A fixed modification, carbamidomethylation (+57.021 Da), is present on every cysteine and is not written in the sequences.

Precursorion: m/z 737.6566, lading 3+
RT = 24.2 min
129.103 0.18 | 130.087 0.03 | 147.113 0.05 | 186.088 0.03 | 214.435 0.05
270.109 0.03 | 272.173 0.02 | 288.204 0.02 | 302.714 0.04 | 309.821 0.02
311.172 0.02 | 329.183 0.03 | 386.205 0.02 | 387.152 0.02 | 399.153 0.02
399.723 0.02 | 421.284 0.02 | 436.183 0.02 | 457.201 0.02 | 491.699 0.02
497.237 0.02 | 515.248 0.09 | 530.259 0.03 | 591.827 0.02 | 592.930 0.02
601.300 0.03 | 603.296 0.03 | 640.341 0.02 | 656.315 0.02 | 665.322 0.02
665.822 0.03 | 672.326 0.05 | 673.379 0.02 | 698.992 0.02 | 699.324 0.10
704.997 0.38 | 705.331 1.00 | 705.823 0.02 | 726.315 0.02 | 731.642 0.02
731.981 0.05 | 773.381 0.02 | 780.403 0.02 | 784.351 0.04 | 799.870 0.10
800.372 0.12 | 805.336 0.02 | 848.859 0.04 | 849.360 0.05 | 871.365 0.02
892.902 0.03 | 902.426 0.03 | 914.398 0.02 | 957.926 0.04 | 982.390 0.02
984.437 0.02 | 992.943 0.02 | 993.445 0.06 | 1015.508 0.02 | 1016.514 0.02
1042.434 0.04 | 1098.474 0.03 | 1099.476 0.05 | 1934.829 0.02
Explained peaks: precursor-H3PO4^3 (704.997), y1-H2O (129.103), y15-H3PO4^2 isotope (800.372), y15-H3PO4^2 (799.870), b5 (515.248), y15^2 isotope (849.360), y1 (147.113), precursor-NH3^3 (731.981), b8 (784.351), y15^2 (848.859), b3 (329.183), b11 (1098.474), internal-PGD (270.109), y8-H3PO4 (902.426), y1-NH3 (130.087), y5-H3PO4 (530.259), y12-H3PO4^2 isotope (665.822), y17-H3PO4^2 (892.902), y7^2 (436.183), y7 (871.365), y19-H3PO4^2 (992.943), b9^2 (457.201), internal-AEGE (387.152), y9-H3PO4 isotope (1016.514), b5-H2O (497.237), y12-H3PO4^2 (665.322), y9-H3PO4 (1015.508), y8-H2O^2 (491.699), y8-H2O (982.390), b3-H2O (311.172), internal-EPGD (399.153), y7-H3PO4 (773.381), b4 (386.205)
Putative peptide: KAEGEPGDEGQLEDKGS[Phospho]QEK 0.99
Formula: C86H140N25O41P; Cleavages seen: 8 of 19; Residues whose order the peaks leave open: K1-E3, P6-D8, G10-Q11, L12-E13, D14-E19

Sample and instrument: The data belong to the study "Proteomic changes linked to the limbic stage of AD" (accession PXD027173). The analysed material came from Homo sapiens. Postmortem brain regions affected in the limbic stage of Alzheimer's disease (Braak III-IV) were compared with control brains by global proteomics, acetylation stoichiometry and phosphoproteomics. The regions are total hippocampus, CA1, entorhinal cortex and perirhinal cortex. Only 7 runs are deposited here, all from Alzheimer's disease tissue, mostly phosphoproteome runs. The protein sample was treated with trypsin for digestion. MS/MS on Q Exactive HF, fragmentation by HCD.